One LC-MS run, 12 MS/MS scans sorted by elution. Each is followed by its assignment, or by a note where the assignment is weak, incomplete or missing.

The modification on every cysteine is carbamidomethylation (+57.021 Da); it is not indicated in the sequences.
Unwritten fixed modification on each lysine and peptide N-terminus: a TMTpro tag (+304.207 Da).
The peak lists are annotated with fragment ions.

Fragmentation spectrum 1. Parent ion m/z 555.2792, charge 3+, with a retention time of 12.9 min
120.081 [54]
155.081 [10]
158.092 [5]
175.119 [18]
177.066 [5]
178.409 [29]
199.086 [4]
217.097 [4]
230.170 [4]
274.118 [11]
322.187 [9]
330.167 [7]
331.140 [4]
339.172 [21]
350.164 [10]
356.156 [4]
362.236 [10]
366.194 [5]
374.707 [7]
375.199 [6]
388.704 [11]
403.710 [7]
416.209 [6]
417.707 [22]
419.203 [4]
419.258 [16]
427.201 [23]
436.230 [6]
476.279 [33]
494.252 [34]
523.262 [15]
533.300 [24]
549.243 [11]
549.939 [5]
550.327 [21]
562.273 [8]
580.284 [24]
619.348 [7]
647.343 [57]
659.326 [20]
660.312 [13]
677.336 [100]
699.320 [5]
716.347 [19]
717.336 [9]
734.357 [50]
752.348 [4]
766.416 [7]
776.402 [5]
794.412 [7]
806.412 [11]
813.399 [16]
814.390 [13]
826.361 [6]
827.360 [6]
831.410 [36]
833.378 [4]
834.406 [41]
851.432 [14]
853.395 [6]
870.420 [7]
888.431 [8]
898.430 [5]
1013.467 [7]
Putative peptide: none found

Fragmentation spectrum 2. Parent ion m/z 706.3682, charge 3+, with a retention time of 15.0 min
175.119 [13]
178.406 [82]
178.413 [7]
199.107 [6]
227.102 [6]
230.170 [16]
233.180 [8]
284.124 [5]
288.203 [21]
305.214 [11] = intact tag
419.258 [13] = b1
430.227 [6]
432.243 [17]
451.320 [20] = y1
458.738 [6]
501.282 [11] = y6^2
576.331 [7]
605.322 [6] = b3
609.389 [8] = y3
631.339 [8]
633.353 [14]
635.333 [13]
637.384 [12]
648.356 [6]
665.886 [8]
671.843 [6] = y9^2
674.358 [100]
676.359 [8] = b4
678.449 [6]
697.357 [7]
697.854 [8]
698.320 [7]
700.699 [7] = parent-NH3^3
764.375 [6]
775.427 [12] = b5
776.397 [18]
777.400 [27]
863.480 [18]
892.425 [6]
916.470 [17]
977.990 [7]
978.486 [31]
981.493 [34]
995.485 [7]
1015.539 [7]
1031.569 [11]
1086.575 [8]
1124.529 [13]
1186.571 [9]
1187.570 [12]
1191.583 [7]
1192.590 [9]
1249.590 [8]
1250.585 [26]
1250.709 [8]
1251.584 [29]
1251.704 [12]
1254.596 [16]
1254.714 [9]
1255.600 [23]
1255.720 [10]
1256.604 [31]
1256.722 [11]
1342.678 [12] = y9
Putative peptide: NGEAVPEDEQISAK and a sodium ion in place of a proton (+21.982 Da), position not fixed by the fragments (toss-up)

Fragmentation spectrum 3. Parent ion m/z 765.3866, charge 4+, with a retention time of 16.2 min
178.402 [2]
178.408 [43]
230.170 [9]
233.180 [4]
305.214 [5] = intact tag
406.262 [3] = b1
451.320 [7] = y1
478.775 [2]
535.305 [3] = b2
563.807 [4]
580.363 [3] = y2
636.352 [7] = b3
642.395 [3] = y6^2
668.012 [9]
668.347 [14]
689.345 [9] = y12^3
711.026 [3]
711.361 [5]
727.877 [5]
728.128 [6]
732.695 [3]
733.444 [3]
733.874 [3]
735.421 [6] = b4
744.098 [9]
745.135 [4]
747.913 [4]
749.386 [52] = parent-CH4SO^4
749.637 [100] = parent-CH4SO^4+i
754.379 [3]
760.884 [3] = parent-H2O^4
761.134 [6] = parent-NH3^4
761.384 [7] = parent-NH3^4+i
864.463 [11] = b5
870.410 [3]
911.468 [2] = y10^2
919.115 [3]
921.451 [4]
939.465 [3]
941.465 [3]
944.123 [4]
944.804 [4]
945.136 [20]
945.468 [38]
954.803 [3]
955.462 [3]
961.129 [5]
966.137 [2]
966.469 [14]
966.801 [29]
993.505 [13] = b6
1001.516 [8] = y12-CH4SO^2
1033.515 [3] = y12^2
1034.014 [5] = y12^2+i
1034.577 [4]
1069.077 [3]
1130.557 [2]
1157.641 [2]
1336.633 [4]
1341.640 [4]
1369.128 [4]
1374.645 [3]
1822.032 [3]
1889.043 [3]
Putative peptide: TETVEEPM[+15.9949]EEEEAAKEEK with a sodium ion in place of a proton (+21.982 Da); the site is not settled (toss-up)

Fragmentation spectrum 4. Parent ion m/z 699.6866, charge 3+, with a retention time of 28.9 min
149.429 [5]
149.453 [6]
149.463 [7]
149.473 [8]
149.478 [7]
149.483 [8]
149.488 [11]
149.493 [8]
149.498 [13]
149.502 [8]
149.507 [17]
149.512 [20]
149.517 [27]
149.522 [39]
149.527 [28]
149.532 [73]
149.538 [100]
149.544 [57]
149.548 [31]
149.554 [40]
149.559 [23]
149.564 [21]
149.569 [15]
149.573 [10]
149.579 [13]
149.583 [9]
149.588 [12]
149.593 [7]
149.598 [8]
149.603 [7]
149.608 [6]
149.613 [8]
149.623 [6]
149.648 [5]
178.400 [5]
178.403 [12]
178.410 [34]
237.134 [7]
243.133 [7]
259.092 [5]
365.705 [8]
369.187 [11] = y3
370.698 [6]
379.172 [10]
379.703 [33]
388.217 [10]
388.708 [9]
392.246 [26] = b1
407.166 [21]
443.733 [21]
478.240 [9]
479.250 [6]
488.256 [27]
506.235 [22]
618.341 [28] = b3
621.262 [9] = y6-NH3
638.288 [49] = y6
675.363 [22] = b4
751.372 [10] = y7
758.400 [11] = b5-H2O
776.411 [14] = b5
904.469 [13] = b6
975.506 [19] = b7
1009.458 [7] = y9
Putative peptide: SPEGTQALEELPGDHVN (near certain)

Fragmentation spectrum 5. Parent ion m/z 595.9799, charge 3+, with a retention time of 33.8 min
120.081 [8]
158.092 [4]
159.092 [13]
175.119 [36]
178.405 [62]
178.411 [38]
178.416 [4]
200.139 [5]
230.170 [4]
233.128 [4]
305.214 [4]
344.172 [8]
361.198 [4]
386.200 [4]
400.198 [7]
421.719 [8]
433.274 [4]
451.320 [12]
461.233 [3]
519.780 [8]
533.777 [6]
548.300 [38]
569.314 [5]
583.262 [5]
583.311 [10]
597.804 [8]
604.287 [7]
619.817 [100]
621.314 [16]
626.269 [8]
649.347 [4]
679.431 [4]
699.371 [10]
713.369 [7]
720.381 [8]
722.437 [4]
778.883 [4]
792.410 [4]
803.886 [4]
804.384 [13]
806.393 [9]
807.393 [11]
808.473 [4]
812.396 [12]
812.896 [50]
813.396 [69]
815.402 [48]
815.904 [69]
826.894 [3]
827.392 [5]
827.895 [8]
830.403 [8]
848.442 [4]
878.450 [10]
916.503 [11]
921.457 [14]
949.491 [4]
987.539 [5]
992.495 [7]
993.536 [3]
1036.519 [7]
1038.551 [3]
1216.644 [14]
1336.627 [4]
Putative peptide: none found

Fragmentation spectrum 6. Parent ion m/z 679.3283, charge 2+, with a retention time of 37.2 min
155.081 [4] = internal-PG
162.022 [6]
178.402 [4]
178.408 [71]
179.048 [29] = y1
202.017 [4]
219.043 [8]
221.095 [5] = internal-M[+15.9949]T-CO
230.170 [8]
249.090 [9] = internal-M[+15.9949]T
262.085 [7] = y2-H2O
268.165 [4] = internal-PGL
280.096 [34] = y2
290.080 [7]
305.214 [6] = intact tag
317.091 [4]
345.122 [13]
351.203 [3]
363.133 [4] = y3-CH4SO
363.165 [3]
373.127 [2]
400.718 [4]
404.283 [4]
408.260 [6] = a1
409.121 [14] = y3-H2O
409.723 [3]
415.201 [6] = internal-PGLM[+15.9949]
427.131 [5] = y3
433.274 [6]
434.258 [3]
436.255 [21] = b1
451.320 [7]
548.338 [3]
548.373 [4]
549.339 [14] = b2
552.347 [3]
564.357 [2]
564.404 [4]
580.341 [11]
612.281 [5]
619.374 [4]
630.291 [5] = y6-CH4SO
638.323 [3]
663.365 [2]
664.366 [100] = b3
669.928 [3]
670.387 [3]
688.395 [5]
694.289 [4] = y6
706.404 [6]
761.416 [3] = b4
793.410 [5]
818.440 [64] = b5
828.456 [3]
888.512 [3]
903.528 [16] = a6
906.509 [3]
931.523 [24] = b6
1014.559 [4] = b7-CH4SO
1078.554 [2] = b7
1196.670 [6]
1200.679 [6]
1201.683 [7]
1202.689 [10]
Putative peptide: MLDPGLM[+15.9949]TC (near certain)

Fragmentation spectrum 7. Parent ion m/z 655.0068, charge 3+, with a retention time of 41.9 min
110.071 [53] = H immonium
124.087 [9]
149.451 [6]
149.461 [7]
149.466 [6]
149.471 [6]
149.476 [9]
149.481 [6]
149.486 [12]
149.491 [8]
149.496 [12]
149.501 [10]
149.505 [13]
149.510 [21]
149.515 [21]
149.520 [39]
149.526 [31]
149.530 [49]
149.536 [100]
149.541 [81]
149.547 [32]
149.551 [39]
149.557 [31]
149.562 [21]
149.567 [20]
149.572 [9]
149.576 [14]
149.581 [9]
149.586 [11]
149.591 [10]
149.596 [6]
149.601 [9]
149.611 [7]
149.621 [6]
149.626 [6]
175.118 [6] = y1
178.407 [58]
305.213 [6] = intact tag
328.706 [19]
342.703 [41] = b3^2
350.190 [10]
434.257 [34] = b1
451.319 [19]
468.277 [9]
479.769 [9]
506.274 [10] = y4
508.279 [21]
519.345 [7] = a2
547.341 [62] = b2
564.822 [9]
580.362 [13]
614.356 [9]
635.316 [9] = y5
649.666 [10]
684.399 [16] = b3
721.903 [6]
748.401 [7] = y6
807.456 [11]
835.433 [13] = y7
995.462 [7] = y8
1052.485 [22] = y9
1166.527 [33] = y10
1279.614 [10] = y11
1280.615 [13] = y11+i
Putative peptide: EIHLNGCSLEMLSR (near certain)

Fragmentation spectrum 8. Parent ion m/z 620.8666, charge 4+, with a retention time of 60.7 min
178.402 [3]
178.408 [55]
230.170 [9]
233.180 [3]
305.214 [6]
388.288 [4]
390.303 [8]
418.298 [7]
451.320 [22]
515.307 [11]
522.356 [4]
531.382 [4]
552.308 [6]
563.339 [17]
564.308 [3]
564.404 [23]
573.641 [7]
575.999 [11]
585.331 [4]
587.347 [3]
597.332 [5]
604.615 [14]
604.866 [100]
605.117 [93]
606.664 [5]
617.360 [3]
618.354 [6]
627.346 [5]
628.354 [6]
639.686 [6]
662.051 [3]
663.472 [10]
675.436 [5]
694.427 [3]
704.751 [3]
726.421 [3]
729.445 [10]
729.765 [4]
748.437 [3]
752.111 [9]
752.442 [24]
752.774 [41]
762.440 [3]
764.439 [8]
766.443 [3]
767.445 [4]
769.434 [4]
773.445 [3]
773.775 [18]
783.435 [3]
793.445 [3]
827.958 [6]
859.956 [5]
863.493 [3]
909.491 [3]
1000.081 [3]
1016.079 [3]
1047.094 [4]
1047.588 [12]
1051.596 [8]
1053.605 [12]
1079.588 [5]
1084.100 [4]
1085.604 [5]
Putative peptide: unknown

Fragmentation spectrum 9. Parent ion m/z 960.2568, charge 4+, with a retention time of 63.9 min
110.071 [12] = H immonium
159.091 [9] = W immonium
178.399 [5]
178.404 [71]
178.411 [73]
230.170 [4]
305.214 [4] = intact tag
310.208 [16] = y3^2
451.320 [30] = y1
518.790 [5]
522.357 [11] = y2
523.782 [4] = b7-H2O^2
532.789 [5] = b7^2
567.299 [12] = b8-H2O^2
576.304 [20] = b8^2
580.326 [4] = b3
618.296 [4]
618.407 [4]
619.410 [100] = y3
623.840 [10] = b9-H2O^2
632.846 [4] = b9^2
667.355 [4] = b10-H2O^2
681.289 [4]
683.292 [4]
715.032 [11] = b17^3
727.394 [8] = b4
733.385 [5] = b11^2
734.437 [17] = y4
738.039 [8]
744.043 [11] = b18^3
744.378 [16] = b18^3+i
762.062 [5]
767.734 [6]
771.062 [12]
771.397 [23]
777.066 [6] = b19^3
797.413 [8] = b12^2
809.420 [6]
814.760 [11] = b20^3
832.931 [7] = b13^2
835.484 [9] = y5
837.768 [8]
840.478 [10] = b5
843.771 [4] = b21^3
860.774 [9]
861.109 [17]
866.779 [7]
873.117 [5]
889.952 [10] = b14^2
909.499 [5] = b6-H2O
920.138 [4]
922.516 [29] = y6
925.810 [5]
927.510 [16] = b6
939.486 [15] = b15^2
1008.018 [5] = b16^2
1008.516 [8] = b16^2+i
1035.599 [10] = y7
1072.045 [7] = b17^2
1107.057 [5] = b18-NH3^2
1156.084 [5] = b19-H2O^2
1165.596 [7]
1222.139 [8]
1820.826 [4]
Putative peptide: SSTFLSHSISNQANVHQSVISSWLSTDPAK as its M+1 isotope (near certain)

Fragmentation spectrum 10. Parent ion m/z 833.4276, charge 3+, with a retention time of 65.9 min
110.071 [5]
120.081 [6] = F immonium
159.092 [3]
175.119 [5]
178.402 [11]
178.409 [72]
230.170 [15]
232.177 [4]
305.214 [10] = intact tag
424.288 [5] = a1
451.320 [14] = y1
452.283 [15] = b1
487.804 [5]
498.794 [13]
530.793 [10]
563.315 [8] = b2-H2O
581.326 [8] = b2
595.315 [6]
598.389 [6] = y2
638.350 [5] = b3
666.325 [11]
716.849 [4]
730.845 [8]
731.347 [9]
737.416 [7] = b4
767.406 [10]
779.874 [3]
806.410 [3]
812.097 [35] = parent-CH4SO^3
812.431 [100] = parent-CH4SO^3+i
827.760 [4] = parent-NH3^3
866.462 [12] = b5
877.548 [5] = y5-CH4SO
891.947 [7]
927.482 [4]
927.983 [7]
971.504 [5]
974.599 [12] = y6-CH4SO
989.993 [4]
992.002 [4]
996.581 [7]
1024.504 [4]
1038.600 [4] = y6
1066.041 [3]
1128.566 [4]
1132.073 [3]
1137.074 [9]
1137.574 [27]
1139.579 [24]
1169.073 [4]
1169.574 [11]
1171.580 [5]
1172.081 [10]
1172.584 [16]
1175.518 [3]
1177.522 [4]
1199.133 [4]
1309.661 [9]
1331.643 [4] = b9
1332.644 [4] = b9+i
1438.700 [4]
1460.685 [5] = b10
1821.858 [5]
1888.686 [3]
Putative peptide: FEGVELNTDEPPM[+15.9949]VFK with a sodium ion in place of a proton (+21.982 Da) (unlocalised) (very likely)

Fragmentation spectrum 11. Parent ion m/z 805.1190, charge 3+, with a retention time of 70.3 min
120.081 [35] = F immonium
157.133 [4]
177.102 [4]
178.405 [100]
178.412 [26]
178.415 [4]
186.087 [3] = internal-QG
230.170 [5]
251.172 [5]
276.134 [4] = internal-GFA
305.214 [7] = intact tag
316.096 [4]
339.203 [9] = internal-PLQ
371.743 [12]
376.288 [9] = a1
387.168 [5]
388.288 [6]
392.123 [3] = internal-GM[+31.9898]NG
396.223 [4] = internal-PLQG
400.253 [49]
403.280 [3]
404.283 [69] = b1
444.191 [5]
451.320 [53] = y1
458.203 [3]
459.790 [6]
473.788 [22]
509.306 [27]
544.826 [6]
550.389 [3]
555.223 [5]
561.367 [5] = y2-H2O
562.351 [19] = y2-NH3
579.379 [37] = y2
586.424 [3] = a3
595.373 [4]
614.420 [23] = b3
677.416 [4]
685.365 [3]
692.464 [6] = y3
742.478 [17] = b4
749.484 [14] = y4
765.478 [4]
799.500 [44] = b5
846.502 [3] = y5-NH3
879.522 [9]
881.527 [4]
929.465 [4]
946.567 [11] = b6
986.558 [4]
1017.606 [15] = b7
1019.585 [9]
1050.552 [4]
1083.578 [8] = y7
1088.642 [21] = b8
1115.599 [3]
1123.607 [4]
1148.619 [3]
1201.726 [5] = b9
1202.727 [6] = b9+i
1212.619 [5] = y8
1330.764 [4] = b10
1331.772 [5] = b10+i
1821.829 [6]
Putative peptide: VPLQGFAALEGM[+31.9898]NGIQK (very likely)

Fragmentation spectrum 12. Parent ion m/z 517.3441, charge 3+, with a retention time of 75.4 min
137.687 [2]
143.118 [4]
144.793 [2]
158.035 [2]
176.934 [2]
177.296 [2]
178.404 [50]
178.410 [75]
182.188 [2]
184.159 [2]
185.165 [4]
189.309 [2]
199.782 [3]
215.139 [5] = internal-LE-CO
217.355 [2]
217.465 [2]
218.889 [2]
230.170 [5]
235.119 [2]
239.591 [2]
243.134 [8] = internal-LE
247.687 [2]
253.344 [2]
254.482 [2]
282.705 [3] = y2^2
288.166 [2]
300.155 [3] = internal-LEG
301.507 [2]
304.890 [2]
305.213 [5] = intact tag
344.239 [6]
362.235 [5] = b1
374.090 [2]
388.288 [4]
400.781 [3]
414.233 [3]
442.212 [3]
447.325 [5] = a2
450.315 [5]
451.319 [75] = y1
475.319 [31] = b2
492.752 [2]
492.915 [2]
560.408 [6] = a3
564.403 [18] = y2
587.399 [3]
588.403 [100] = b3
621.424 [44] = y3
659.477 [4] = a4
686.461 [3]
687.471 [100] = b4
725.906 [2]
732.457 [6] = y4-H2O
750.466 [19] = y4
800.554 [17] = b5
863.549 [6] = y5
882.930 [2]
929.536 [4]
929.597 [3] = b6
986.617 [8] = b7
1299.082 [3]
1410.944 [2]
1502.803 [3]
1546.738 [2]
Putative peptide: GLIVLEGLK (near certain)

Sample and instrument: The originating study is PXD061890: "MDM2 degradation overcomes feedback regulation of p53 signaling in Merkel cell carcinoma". Organism(s): Homo sapiens. The digestion used trypsin. Fragmentation was carried out by HCD, with Orbitrap Fusion Lumos as the instrument.